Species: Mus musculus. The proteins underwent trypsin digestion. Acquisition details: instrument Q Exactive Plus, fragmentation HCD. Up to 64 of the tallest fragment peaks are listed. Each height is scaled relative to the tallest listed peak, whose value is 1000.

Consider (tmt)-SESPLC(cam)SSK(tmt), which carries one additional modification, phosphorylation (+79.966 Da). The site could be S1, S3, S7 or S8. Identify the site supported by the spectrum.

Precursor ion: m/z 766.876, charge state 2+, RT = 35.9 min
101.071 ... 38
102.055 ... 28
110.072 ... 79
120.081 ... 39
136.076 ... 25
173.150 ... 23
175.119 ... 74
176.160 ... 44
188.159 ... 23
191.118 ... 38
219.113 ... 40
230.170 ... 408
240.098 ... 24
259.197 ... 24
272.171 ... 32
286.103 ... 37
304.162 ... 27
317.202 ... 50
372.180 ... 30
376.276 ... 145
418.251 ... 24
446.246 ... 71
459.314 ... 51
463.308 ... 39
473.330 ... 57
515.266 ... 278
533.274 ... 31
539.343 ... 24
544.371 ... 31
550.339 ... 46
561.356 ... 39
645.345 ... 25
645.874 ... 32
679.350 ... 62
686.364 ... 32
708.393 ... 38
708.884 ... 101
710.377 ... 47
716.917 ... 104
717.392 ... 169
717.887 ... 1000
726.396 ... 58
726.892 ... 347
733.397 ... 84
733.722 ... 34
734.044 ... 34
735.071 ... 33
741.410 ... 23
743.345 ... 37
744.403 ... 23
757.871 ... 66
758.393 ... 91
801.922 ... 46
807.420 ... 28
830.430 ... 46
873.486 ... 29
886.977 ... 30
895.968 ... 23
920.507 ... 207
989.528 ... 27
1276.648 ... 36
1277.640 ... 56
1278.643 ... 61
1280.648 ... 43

It is on S3, making the peptide (tmt)-SES(ph)PLC(cam)SSK(tmt). When tested against b1 at 317.202 and b2 at 446.246, the placement at S3 holds and the placement at S1 does not. y3 at 550.339, y4 at 710.377 and y6 at 920.507 can be explained by S3 but not by S7. Agreement with y3 at 550.339, y4 at 710.377 and y6 at 920.507 is found for S3 but not for S8.

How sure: 99%
Assigned peaks: 376.276: y1 | 463.308: y2 | 550.339: y3 | 710.377: y4 | 920.507: y6 | 317.202: b1 | 446.246: b2 | 989.528: y7-H3PO4 | 515.266: b3-H3PO4 | 418.251: a2 | 717.887: parent-H3PO4²⁺ | 757.871: parent-H2O²⁺ | 102.055: E immonium | 230.170: cleaved tag